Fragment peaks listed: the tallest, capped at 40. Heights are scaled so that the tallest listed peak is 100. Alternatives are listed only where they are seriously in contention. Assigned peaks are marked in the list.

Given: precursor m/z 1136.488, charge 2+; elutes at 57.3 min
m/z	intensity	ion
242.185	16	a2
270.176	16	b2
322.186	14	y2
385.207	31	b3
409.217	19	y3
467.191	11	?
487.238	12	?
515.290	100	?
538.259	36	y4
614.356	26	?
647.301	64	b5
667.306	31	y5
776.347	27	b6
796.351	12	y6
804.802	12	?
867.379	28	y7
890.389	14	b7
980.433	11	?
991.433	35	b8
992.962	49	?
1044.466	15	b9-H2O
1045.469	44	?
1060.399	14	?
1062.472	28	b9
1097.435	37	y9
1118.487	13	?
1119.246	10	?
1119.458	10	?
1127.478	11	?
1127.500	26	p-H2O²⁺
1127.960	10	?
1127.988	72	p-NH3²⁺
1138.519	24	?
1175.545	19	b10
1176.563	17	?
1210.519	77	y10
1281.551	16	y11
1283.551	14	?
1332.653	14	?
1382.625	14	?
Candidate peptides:
1. (cam)-VIDFDENTALDDAEEESFR (75%)
Measured neutral mass: 2270.961 Da

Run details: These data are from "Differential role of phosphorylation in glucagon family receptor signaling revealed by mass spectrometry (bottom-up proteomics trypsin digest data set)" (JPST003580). Species sampled: Homo sapiens. Conditions of this sample: strain: FreeStyle 293-F; material: cells; treatment: vehicle (DMSO); time: 10 min. The digestion used trypsin.